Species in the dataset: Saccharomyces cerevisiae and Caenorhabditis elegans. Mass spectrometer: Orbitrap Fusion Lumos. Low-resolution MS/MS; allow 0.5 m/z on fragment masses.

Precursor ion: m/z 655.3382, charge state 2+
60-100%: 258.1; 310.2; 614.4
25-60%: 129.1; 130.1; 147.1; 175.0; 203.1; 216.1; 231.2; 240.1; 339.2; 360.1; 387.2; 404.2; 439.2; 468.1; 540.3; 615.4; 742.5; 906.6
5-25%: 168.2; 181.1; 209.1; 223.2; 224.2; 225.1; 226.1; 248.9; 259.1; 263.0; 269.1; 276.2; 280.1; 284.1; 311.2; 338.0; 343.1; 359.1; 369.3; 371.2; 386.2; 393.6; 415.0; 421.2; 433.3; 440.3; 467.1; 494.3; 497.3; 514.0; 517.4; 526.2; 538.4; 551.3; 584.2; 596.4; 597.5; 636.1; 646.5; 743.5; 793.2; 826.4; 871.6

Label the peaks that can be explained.
mz,ion
147.1,y1 +K
276.2,y2 +E
404.2,y3 +Q
517.4,y4 +I
614.4,y5 +P
742.5,y6 +K
871.6,y7 +E
209.1,b2 +[Ammonia-loss]-QP
310.2,b3 +T
439.2,b4 +E
906.6,b8
129.1,y1-H2O
386.2,y3-H2O
387.2,y3-NH3
596.4,y5-H2O
421.2,b4-H2O
181.1,a2
551.3,b5-NH3 or y9 2+
646.5,parent-H2O 2+
615.4,y5 13C
743.5,y6 13C

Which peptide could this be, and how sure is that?
[Ammonia-loss]-QPTEEKPIQEK
Conf.: 0.99

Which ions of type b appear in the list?
b2, b3, b4 and b8.

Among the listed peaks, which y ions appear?
y1, y2, y3, y4, y5, y6 and y7.